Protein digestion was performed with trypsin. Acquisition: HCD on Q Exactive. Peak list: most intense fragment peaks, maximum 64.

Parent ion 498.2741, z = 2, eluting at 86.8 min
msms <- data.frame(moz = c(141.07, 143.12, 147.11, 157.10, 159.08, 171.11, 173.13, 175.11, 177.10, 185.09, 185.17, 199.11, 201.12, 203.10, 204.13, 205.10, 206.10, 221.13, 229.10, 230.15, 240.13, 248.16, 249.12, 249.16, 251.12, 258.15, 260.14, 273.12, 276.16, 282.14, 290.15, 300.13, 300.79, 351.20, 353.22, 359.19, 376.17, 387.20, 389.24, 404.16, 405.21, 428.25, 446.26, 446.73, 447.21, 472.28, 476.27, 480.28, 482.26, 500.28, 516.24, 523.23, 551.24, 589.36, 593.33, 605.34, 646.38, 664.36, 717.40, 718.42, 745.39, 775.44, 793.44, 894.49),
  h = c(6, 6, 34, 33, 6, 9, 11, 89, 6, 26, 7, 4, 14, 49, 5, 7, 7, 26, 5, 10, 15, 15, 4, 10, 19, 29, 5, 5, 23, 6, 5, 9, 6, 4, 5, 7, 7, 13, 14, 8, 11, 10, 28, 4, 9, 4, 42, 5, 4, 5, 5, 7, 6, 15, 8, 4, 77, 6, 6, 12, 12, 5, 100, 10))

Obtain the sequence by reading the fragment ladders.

Precursor m/z 498.2741 at 2+ works out to 994.534 Da neutral mass.

y series from the C-terminal end, starting value H2O + H+ (19.018):
y1 147.11: +128.09 = K
y2 276.16: +129.05 = E
y3 389.24: +113.08 = L/I
y4 476.27: +87.03 = S
y5 589.36: +113.09 = L/I
y6 646.38: +57.02 = G
y7 793.44: +147.06 = F
y8 894.49: +101.05 = T
From: last y ion; to: whole peptide (MH+); difference: 101.05 = T

The spectrum matches TTFGISLEK, whose calculated mass is 994.534 Da. Telling L from I takes more than these masses.

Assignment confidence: 99%
Interpreted peaks: internal GI-CO (143.12), y1 (147.11), internal GI (171.11), internal IS-CO (173.13), a2 (175.11), internal FG-CO (177.10), b2-H2O (185.09), internal IS (201.12), b2 (203.10), internal FG (205.10), internal TF-CO (221.13), internal TF (249.12), y2-H2O (258.15), y2 (276.16), y3 (389.24), internal FGIS (405.21), y4 (476.27), y5 (589.36), y6 (646.38), y7-H2O (775.44), y7 (793.44), y8 (894.49)